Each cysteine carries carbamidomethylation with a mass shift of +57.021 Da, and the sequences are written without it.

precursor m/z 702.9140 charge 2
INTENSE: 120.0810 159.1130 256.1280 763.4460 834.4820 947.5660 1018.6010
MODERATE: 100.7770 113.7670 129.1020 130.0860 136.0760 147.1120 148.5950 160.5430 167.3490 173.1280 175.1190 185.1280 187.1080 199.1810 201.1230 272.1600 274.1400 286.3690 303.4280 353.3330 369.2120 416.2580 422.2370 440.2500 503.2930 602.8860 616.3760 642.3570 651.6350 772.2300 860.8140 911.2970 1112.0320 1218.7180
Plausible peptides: {"SVSIALAFLSLGAR": "99%"}
Chemical formula: C64H109N17O18
Calculated mass: 1403.8136 Da
Explained intensity: 71%
Precursor neutral mass: 1403.813 Da
Peptide ends: one end was not made by the enzyme
Stretches of unproven order: S1-V2, L11-A13
Fragment ions: F immonium at 120.0810, a2+ at 159.1130, internal-SI-CO at 173.1280, y1+ at 175.1190, internal-IA at 185.1280, b2+ at 187.1080, internal-SI at 201.1230, b3-H2O+ at 256.1280, internal-SIA at 272.1600, b3+ at 274.1400, b4-H2O+ at 369.2120, y4+ at 416.2580, b5-H2O+ at 440.2500, y5+ at 503.2930, y6+ at 616.3760, y7+ at 763.4460, y8+ at 834.4820, y9+ at 947.5660, y10+ at 1018.6010, y12+ at 1218.7180

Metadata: Protease for the digest: trypsin. MS/MS acquired on Q Exactive HF-X.